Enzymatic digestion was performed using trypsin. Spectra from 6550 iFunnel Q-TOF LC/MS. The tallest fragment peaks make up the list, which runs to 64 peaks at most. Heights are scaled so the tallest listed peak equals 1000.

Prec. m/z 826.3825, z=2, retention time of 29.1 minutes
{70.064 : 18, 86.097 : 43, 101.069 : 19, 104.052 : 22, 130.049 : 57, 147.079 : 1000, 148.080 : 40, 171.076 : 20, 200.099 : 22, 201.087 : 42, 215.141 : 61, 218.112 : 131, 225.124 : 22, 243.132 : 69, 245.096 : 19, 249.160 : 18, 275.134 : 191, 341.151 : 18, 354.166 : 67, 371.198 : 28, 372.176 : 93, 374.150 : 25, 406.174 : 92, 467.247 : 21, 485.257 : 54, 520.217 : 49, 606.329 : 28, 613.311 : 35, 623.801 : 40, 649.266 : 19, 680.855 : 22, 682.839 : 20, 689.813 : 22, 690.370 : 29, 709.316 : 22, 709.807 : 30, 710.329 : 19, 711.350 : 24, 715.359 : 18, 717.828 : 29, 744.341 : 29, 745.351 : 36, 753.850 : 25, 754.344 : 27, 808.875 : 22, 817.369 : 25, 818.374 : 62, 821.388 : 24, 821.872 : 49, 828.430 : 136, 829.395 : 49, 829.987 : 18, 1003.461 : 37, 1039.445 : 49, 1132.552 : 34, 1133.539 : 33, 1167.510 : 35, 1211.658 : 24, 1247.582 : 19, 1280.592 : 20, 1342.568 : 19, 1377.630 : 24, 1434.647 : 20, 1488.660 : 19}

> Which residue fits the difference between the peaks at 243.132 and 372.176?
Observed 129.044, residue mass 129.043, matched to glutamate (E).

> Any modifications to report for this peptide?
No, there is none to report.

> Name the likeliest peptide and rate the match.
EIELQDKFENMGAQ (confidence 0.99)

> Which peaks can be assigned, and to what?
86.097 (imm L/I); 101.069 (imm Q); 104.052 (imm M); 130.049 (y1-17); 147.079 (y1); 201.087 (y2-17); 215.141 (a2); 218.112 (y2); 225.124 (b2-18); 243.132 (b2); 275.134 (y3); 354.166 (b3-18); 372.176 (b3); 374.150 (internal NMGA); 406.174 (y4); 467.247 (b4-18); 485.257 (b4); 520.217 (y5); 613.311 (b5); 623.801 (b10(2+)); 649.266 (y6); 709.316 (b12-17(2+)); 710.329 (b6-18); 717.828 (b12(2+)); 744.341 (b13-18(2+)); 817.369 (precursor-18(2+)); 1039.445 (y9); 1132.552 (b9); 1167.510 (y10); 1280.592 (y11); 1377.630 (b11); 1434.647 (b12); 1488.660 (b13-17)